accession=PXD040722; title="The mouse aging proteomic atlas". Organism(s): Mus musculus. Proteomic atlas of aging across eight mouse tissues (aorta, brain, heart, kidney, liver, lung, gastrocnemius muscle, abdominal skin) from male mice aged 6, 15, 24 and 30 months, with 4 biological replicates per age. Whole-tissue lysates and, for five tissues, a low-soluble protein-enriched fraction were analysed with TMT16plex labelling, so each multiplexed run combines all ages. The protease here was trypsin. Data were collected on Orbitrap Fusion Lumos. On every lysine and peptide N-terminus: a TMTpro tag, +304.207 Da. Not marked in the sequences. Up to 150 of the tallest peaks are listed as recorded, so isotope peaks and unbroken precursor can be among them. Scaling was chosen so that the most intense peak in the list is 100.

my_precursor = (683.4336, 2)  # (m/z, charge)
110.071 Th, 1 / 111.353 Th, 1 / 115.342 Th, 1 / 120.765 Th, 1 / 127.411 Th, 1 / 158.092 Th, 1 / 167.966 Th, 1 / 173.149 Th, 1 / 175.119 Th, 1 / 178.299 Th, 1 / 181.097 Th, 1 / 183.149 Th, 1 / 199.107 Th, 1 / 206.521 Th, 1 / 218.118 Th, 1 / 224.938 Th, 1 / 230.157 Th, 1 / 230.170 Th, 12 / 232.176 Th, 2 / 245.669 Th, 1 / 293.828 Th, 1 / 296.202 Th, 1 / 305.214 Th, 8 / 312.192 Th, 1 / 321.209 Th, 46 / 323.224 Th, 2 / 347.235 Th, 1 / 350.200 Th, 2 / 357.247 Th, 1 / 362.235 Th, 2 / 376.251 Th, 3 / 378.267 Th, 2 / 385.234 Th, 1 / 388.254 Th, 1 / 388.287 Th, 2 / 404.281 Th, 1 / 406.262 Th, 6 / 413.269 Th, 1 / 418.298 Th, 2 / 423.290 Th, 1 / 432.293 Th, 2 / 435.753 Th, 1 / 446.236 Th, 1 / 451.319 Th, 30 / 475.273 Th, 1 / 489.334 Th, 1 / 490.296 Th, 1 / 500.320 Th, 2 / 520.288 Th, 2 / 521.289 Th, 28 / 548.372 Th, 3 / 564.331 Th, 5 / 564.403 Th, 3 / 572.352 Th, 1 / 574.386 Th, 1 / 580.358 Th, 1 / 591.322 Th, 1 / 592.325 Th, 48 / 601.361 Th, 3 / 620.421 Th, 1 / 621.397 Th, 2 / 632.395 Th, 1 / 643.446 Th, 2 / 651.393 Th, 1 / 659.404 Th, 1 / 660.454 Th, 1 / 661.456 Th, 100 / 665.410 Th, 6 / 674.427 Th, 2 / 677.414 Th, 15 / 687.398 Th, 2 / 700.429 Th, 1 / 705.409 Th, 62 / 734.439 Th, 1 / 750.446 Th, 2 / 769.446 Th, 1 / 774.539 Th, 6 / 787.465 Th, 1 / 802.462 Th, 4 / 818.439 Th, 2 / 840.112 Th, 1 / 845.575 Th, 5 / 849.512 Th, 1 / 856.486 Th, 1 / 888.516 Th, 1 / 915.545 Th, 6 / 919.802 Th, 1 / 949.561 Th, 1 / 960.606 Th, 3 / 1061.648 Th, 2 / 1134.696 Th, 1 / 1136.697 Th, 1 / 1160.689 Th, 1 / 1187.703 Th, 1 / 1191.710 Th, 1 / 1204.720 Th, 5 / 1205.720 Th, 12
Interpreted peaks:
tag ion: 305.214
a(1): 378.267
b(1): 406.262
y(5)²⁺: 423.290
y(1): 451.319
b(2): 521.289
a(3): 564.331
y(2): 564.403
b(3): 592.325
y(3)-H2O: 643.446
y(3): 661.456
p-H2O²⁺: 674.427
a(4): 677.414
b(4)-H2O: 687.398
b(4): 705.409
y(4): 774.539
b(5): 802.462
y(5): 845.575
b(6): 915.545
y(6): 960.606
Possible peptides:
- TDAIPIK | 99%
Modified residues: only the fixed ones
Molecular formula: C50[13C]14H110N10[15N]4O17
Calculated mass: 1364.8524 Da
Precursor mass error: +0.1 ppm
Matched intensity: 68%
Backbone bonds with an ion: 6 of 6
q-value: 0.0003
Residues the ladder does not order: none